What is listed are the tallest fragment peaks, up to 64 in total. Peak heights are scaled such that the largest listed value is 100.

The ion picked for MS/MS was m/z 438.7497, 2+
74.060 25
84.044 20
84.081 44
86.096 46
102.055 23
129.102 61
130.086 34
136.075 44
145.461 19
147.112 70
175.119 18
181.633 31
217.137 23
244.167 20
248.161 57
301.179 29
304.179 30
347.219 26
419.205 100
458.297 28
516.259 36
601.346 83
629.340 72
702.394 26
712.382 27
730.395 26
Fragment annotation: y1 +K at 147.112, y2 +T at 248.161, y4 +PI at 458.297, b2 +FR at 304.179, b3 +D at 419.205, b4 +P at 516.259, b5 +I at 629.340, b6 +T at 730.395, y1-H2O at 129.102, y1-NH3 at 130.086, b6-H2O at 712.382, a5 at 601.346, a6 at 702.394, immonium T at 74.060, immonium K-NH3 at 84.081, immonium L/I at 86.096
Candidate sequences:
- FRDPITK 99%
Mods: none
Chemical formula: C40H65N11O11
Mass error: -1.9 ppm
Share of listed intensity explained: 75%
Backbone bonds with an ion: 5 of 6
Observed mass: 875.485 Da
Order taken from the database: F1-R2

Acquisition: Source organism: Arabidopsis thaliana. Sample conditions: genotype: DCS2 overexpression (YFP tag); treatment: immunoprecipitation bait DCS2 (YFP tag). Protease used: trypsin. The fragmentation method was HCD, and the measurements were made on Orbitrap Fusion.